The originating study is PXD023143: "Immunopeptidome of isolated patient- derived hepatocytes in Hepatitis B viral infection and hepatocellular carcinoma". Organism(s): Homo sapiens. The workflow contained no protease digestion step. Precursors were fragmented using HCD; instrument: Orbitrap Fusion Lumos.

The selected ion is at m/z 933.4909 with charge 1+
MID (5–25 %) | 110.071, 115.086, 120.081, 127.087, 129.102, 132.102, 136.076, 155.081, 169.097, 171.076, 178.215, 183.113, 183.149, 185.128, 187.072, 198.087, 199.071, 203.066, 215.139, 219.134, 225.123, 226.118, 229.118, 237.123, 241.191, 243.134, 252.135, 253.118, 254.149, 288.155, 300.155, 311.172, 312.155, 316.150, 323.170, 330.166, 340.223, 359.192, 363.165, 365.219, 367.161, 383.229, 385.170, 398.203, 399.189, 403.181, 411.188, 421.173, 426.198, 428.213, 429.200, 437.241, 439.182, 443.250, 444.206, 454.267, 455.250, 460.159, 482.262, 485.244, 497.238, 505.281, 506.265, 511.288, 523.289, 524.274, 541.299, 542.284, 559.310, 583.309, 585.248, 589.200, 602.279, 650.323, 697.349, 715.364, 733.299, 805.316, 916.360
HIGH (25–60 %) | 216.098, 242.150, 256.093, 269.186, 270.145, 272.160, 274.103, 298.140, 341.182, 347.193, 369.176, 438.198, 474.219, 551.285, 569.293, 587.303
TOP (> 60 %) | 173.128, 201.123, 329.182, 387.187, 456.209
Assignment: SLADSLQSL
Confidence in the match: very strong
Other contenders: nothing close
Elemental formula: C39H68N10O16; Matched intensity: 45%; Cleavages seen: 7 of 8; Measured neutral mass: 932.484 Da; Order not shown by the fragments: S1-L2
Interpreted peaks: 132.102 = y1, 173.128 = a2, 201.123 = b2, 219.134 = y2, 256.093 = int. ADS-H2O, 272.160 = b3, 274.103 = int. ADS, 298.140 = int. DSL-H2O, 300.155 = int. LAD, 316.150 = int. DSL, 329.182 = y3-H2O, 347.193 = y3, 359.192 = a4, 369.176 = b4-H2O, 387.187 = b4, 443.250 = y4-NH3, 444.206 = int. DSLQ, 456.209 = b5-H2O, 474.219 = b5, 559.310 = a6, 569.293 = b6-H2O, 587.303 = b6, 697.349 = b7-H2O, 715.364 = b7